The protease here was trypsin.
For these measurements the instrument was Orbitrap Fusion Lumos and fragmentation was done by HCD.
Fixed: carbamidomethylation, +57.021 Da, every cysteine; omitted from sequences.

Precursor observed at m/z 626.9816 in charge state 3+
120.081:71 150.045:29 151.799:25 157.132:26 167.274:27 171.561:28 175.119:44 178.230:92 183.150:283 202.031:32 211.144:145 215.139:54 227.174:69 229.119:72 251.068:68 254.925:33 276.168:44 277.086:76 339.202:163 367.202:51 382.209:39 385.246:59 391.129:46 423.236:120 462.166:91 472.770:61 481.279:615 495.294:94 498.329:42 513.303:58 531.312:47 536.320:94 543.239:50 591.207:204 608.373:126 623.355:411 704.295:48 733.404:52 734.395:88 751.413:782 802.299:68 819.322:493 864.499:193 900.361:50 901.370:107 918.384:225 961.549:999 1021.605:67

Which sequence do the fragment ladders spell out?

The precursor is at m/z 626.9816, its charge is 3+, and its neutral mass is 1877.923 Da.

y ions: C-terminus first, starting mass water plus a proton (19.018):
y1 175.119: +156.101 = R
y2 276.168: +101.049 = T
y3 423.236: +147.068 = F
y4 536.320: +113.084 = L/I
y5 623.355: +87.035 = S
y6 751.413: +128.058 = Q
y7 864.499: +113.086 = L/I
y8 961.549: +97.050 = P
Spacing between the final y ion and MH+: 917.38 = residues left unassigned

Here is the b series, read from the N-terminus and starting from a proton (1.007):
b2 277.086: +276.079 = possibly E + M(+15.99) (order not shown)
b3 391.129: +114.043 = N
b4 462.166: +71.037 = A
b5 591.207: +129.041 = E
b6 704.295: +113.088 = L/I
b7 819.322: +115.027 = D
b8 918.384: +99.062 = V

Together the steps give {276.079}NAELDVPLQSLFTR, with each open stretch written as its mass. Each L may be isoleucine.

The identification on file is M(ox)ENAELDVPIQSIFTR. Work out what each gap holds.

276.079: M(ox)E, 276.078 by calculation
The peptide's calculated mass is 1877.919 Da.

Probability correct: 99%
Peak annotations: 175.119 y_1+, 276.168 y_2+, 423.236 y_3+, 536.320 y_4+, 623.355 y_5+, 751.413 y_6+, 864.499 y_7+, 961.549 y_8+, 481.279 y_8++, 277.086 b_2+, 391.129 b_3+, 462.166 b_4+, 591.207 b_5+, 704.295 b_6+, 819.322 b_7+, 918.384 b_8+, 733.404 y_6-H2O+, 367.202 y_6-H2O++, 472.770 y_8-NH3++, 802.299 b_7-NH3+, 901.370 b_8-NH3+, 183.150 int(PI-CO), 211.144 int(PI), 229.119 int(LD), 339.202 int(PIQ), 120.081 imm. F